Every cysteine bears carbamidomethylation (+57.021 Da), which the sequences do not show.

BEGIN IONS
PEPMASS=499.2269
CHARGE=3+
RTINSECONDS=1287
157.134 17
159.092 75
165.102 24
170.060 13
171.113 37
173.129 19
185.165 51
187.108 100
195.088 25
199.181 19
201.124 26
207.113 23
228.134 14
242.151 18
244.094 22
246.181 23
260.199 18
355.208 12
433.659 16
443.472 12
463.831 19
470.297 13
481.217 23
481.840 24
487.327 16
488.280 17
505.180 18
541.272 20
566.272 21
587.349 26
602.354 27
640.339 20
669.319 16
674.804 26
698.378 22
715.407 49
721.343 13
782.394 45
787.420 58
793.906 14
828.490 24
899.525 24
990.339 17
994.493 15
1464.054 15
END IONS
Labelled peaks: 246.181 = y2 +VK, 487.327 = y4 +QL, 602.354 = y5 +D, 994.493 = y8 +DNY, 566.272 = y9^2+ +H, 674.804 = y11^2+ +CG, 505.180 = b8^2+, 470.297 = y4-17
Hits:
1. FCGHDNYDQLVK (0.90)
Elemental formula: C65H94N18O21S
Theoretical neutral mass: 1494.6562 Da
Precursor mass error: +1.8 ppm
Intensity explained: 14%
Order not shown by the fragments: C2-G3, D5-Y7, Q9-L10, V11-K12

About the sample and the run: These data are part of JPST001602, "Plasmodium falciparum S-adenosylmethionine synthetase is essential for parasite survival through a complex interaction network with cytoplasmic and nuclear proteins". Peptides were generated by digestion with trypsin. Peptides were fragmented with HCD.